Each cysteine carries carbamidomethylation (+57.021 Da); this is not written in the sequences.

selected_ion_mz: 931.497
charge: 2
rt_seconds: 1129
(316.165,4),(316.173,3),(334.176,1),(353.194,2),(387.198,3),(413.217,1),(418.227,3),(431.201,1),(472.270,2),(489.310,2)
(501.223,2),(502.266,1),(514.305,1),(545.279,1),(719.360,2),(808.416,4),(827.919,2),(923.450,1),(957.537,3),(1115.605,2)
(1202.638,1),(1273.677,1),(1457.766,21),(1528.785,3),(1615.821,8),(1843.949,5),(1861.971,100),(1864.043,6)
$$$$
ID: VFSAPSASGTPNKETAGLK
Probability correct: 0.99
Other possibilities: none close
Molecular formula: C81H132N22O28; Intensity explained: 82%; Cleavages seen: 8 of 18; Protein match: Caldesmon 1 (Cald1, E9QA15); Location: 696-714; Peptide ends: one end was not made by the enzyme; Order not fixed by the main ion series: V1-F2, G9-T10, P11-K19
Annotated peaks: 316.165 = b3-H2O, 334.176 = b3, 387.198 = b4-H2O, 502.266 = b5, 808.416 = y17²⁺, 957.537 = y9, 1115.605 = y11, 1202.638 = y12, 1273.677 = y13, 1457.766 = y15, 1528.785 = y16, 1615.821 = y17, 1861.971 = p

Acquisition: Taxonomy: Mus musculus. Sample details: material: bone marrow myeloma cells; treatment: immunoprecipitation with anti-YBX1 antibody; extract: YBX1 immunoprecipitate, in-gel trypsin digest. Digestion enzyme: trypsin. Spectra from Q Exactive HF, fragmentation method CID.